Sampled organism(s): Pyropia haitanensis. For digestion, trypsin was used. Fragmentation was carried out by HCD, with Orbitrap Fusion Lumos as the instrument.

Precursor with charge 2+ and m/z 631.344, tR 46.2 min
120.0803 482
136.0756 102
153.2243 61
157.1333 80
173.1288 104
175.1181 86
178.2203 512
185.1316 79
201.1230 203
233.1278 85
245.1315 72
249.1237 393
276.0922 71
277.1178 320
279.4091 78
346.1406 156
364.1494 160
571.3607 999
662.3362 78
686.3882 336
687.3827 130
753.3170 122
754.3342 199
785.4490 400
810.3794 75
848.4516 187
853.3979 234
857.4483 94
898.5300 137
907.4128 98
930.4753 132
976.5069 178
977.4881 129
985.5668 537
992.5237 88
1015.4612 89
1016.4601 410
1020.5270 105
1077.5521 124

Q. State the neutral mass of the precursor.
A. Applying (m/z − 1.00728) × 2 yields 1260.673 Da.

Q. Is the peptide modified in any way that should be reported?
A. No, none to report.

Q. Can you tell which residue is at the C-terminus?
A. Arginine (R).

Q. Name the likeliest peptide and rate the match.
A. FESLVDPLVSR
Probability: 99%
Competing matches: nothing close

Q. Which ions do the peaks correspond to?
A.
m/z 571.36: y5
m/z 985.57: y9
m/z 120.08: immonium F
m/z 785.45: y7
m/z 249.12: a2
m/z 686.39: y6
m/z 277.12: b2
m/z 201.12: int. SL
m/z 364.15: b3
m/z 346.14: b3-H2O
m/z 898.53: y8
m/z 173.13: int. SL-CO
m/z 175.12: y1

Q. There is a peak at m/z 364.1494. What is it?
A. Assignment for m/z 364.1494: b3, i.e. the first 3 residues (FES), charge 1+.